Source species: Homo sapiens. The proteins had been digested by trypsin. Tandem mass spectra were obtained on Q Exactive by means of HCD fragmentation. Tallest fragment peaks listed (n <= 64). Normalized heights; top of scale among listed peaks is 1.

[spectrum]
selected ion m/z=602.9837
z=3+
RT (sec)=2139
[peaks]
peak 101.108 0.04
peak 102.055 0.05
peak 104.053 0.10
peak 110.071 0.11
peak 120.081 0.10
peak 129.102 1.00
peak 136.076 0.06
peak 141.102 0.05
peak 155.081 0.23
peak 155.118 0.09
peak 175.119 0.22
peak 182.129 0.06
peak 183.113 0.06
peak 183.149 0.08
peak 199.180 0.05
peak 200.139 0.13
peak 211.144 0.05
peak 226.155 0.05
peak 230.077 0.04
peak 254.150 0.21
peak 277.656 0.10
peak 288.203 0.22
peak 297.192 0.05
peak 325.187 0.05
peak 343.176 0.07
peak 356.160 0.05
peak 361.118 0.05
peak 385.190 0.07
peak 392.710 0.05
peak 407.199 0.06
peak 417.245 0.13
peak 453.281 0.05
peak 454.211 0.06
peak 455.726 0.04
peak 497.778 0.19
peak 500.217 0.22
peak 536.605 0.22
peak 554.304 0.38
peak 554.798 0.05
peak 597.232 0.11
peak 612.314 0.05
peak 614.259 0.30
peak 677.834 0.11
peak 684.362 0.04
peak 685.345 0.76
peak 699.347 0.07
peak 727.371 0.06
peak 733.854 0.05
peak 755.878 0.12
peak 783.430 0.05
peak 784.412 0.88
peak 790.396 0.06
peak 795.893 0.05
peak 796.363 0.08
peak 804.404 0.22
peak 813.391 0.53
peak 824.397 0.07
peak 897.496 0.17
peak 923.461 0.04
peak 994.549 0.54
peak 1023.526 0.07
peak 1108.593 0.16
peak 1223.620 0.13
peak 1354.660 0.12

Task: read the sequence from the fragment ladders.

Precursor (3+) at m/z 602.9837: neutral mass 1805.929 Da.

y series | from C-terminus | start H2O + H+ (19.018):
y1 175.119: +156.101 = R
y2 288.203: +113.084 = L/I
y3 417.245: +129.042 = possibly E
y4 554.304: +137.059 = H
y5 685.345: +131.041 = M
y6 784.412: +99.067 = V
y7 897.496: +113.084 = L/I
y8 994.549: +97.053 = P
y9 1108.593: +114.044 = N
y10 1223.620: +115.027 = D
y11 1354.660: +131.040 = M
Last y ion to MH+: 452.28 = unidentified residues

With a proton (1.007) as the starting point, the b ladder from the N-terminus reads:
b2 200.139: +199.132 = a gap that could be A + K
b3 297.192: +97.053 = P
b? 453.281: +156.089 = a gap that could be R, or G + V
b? 699.347: +246.066 = a gap that could be D + M
b? 813.391: +114.044 = N
b? 1023.526: +210.135 = a gap that could be L/I + P

The steps fix [199.132]P[156.089]MDNPLVMH[129.042]LR, where a mass stands for residues that they leave open. Leu and Ile weigh the same, so both are written L.

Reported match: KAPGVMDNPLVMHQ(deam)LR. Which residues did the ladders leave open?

The gap of 199.132 is KA, calculated 199.132.
The gap of 156.089 is GV, calculated 156.090.
The gap of 129.042 is Q(deam), calculated 129.043.
Whole peptide: calculated 1805.928 Da, measured 1805.929.

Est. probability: 99%
Peak labels:
ion	m/z
a1+	101.108
imm. M	104.053
imm. H	110.071
internal PG	155.081
y1+	175.119
b2-H2O+	182.129
b2-NH3+	183.113
internal PL-CO	183.149
b2+	200.139
internal PL	211.144
internal DN	230.077
internal PGV	254.150
y4++	277.656
y2+	288.203
b3+	297.192
internal NPL	325.187
y5++	343.176
internal MDN	361.118
internal PGVM	385.190
y6++	392.710
b8++	407.199
y3+	417.245
b5+	453.281
b9++	455.726
y8++	497.778
internal PGVMD	500.217
y14+++	536.605
y4+	554.304
y9++	554.798
y10++	612.314
internal PGVMDN	614.259
y11++	677.834
y5+	685.345
b7+	699.347
y12++	727.371
y13++	755.878
y6+	784.412
y14-NH3++	795.893
b8-NH3+	796.363
y14++	804.404
b8+	813.391
y7+	897.496
y8+	994.549
b10+	1023.526
y9+	1108.593
y10+	1223.620
y11+	1354.660